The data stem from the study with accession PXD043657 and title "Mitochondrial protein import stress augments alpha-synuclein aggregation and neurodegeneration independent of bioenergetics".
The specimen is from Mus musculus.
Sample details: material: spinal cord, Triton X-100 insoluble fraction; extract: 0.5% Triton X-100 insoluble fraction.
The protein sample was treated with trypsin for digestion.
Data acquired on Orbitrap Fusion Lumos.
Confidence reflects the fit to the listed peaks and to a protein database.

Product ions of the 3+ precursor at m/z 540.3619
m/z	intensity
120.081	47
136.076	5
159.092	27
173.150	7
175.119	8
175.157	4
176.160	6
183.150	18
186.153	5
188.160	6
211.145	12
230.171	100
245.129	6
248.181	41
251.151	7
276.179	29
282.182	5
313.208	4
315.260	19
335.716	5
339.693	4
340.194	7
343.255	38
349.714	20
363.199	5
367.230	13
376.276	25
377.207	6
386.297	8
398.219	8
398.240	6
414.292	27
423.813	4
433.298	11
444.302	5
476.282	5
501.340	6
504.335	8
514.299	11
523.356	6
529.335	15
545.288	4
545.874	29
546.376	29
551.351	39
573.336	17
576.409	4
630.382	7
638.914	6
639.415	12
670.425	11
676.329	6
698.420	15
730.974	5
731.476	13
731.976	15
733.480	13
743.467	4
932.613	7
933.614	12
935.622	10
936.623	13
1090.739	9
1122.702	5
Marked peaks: 376.276 -> y1 +K[TMT6plex], 423.813 -> y3++ +IK[TMT6plex], 1090.739 -> y5 +PF, 545.874 -> y5++, 638.914 -> y6++ +W, 343.255 -> b1 +[TMT6plex]-L, 529.335 -> b2 +W, 315.260 -> a1, 501.340 -> a2, 120.081 -> imm F, 159.092 -> imm W, 230.171 -> cleaved tag, 546.376 -> y5++ M+1
What it could be:
* [TMT6plex]-LWPFIK[TMT6plex]K[TMT6plex] - 90%
Formula: C73[13C]12H134N13[15N]3O14
Calculated monoisotopic mass: 1618.0579 Da
Precursor error: +3.7 ppm
Bond coverage: 4 of 6
Protein match: Formin-binding protein 1 (Fnbp1, Q80TY0)
Protein positions: 320-326
Species: Mus musculus